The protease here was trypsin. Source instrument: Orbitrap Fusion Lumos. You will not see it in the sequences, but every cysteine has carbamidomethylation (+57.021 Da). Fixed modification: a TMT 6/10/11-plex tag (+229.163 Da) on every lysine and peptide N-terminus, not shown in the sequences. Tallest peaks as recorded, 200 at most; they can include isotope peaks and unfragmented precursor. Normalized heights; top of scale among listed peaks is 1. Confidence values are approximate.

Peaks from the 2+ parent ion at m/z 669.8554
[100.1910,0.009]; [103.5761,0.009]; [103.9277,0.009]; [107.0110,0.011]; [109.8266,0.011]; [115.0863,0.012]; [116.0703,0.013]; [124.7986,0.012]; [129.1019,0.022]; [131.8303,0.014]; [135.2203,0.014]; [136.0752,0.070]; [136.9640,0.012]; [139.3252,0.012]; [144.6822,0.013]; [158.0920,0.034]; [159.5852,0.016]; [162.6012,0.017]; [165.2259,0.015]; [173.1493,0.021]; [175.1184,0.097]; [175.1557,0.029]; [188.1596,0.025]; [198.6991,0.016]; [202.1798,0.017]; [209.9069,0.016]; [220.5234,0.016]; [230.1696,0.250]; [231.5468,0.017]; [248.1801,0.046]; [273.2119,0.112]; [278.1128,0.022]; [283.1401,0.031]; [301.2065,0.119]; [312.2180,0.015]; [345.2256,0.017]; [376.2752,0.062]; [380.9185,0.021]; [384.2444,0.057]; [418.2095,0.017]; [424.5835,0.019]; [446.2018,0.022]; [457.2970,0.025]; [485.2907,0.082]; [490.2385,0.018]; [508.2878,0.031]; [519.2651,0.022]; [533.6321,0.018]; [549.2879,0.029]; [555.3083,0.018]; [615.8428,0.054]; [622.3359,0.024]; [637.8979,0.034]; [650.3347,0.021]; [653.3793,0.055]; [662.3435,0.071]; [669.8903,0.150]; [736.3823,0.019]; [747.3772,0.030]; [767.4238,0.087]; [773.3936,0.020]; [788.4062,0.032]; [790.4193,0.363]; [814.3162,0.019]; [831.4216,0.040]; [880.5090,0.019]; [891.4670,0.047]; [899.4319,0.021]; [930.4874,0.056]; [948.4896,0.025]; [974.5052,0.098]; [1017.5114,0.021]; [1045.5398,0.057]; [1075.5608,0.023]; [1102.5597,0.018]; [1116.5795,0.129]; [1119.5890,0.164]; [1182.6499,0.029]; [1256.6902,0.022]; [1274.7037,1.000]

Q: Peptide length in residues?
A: Residue count: 10.

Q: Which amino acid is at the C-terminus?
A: R, that is, arginine.

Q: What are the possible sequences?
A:
1. AM[+15.9949]TPANYIGR | 0.99

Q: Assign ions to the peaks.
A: 175.1184 is y1, 345.2256 is y3, 508.2878 is y4, 622.3359 is y5, 790.4193 is y7, 891.4670 is y8, 301.2065 is b1, 549.2879 is b3, 831.4216 is b6, 158.0920 is y1-NH3, 773.3936 is y7-NH3, 974.5052 is y9-CH4SO, 384.2444 is b2-CH4SO, 485.2907 is b3-CH4SO, 653.3793 is b5-CH4SO, 767.4238 is b6-CH4SO, 930.4874 is b7-CH4SO, 273.2119 is a1, 283.1401 is internal-PAN, 446.2018 is internal-PANY, 136.0752 is immonium Y, 230.1696 is whole tag

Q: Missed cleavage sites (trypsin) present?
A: The peptide contains none.

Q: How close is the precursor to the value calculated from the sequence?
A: By calculation the m/z is 669.8555, which means an error of -0.2 ppm.